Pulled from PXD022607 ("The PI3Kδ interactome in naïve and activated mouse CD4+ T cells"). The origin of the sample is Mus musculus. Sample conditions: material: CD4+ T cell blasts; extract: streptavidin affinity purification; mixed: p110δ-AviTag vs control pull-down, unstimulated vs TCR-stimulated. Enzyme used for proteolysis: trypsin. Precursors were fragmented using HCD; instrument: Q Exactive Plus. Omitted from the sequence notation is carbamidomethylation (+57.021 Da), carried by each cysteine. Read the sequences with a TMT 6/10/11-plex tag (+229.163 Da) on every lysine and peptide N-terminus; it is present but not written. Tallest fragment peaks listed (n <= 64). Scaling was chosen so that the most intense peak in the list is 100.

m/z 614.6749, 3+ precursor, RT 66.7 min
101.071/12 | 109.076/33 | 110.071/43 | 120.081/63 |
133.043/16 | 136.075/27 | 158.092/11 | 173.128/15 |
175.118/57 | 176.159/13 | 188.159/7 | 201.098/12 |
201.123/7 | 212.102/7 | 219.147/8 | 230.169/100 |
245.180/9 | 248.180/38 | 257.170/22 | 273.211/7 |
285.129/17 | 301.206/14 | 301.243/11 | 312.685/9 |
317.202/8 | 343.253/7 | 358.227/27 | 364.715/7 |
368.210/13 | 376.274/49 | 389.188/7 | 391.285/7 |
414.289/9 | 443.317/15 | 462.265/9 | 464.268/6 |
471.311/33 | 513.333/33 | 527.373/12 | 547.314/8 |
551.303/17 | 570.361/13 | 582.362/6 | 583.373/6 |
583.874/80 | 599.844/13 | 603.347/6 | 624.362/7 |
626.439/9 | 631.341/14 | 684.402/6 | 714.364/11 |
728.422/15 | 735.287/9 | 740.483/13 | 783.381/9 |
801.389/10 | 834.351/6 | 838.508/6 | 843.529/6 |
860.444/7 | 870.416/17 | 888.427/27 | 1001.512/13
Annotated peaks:
m/z 376.274: y1 +K
m/z 513.333: y2 +H
m/z 257.170: y2^2
m/z 728.422: y4 +SQ
m/z 364.715: y4^2
m/z 317.202: b1 +S
m/z 464.268: b2 +F
m/z 551.303: b3 +S
m/z 714.364: b4 +Y
m/z 801.389: b5 +S
m/z 888.427: b6 +S
m/z 1001.512: b7 +L
m/z 624.362: y3-17
m/z 312.685: y3-17^2
m/z 783.381: b5-18
m/z 870.416: b6-18
m/z 101.071: Q immonium
m/z 110.071: H immonium
m/z 120.081: F immonium
m/z 136.075: Y immonium
m/z 230.169: cleaved tag
Best hit: SFSYSSLLSQHK 99%
Modifications: only the fixed ones | Cleavages seen: 10 of 11 | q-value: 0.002 | Protein: Zinc finger protein 62 (Zfp62, Q8C827)